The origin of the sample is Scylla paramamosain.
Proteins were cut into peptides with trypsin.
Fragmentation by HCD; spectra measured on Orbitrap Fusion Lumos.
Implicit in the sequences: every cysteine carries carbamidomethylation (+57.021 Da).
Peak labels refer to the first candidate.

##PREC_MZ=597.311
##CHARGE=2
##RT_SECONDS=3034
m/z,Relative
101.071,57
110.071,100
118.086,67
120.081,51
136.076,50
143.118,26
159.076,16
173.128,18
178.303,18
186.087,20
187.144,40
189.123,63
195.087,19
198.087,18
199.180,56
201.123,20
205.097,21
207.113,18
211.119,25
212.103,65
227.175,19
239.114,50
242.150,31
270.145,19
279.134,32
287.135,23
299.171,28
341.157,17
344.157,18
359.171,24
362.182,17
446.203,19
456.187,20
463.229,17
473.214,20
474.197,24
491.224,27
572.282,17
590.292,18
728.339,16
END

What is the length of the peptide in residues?
It contains 12 residues.

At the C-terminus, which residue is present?
Residue: valine (V).

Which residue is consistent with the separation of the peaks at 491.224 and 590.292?
For a gap of 99.068, the match is valine (V), with residue mass 99.068.

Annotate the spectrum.
| m/z | ion |
|---|---|
| 118.086 | y1+ +V |
| 189.123 | y2+ +A |
| 159.076 | b2+ +TG |
| 287.135 | b3+ +Q |
| 344.157 | b4+ +G |
| 491.224 | b5+ +F |
| 590.292 | b6+ +V |
| 299.171 | y3-H2O+ |
| 473.214 | b5-H2O+ |
| 474.197 | b5-NH3+ |
| 572.282 | b6-H2O+ |
| 463.229 | a5+ |
| 101.071 | imm Q |
| 120.081 | imm F |

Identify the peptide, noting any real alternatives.
TGQGFVSSLQAV 0.99

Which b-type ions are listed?
b2, b3, b4, b5 and b6.

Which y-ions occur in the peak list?
y1 and y2.

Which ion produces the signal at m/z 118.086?
It is y1+ at m/z 118.086: the last residue (V), charge 1+.

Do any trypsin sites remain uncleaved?
None.